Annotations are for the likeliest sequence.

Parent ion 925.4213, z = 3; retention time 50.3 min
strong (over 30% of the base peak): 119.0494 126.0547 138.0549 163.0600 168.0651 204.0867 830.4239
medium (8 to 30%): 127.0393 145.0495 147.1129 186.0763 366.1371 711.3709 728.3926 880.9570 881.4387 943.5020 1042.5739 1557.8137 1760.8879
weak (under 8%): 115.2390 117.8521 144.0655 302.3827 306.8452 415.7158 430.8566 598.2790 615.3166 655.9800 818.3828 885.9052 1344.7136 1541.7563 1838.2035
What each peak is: 147.11 [y1]; 830.42 [y8]; 415.72 [y8^2]; 943.50 [y9]; 1042.57 [y10]; 1344.71 [y13]; 615.32 [b6]; 728.39 [b7]; 598.28 [b6-NH3]; 711.37 [b7-NH3]; 138.05 [HexNAc fragment oxonium]; 144.07 [HexNAc fragment oxonium]; 168.07 [HexNAc-2H2O oxonium]; 186.08 [HexNAc-H2O oxonium]; 204.09 [HexNAc oxonium]; 366.14 [HexHexNAc oxonium]; 880.96 [Y1^2]; 1557.81 [Y0]; 1760.89 [Y1]
Best candidate: VN(HexNAc2Hex5)SSQVLPVDSGEVK
Estimated probability: 90%
Error: +5.3 ppm; Intensity explained: 68%; Cleavages seen: 5 of 14; Species: Homo sapiens; Observed mass: 2773.242 Da; Order taken from the database: V1-N2, S3-Q5, P8-V14

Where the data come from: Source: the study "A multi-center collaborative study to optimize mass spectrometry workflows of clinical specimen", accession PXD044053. Sample species: Homo sapiens. Cleaved with trypsin. Fragmentation | HCD.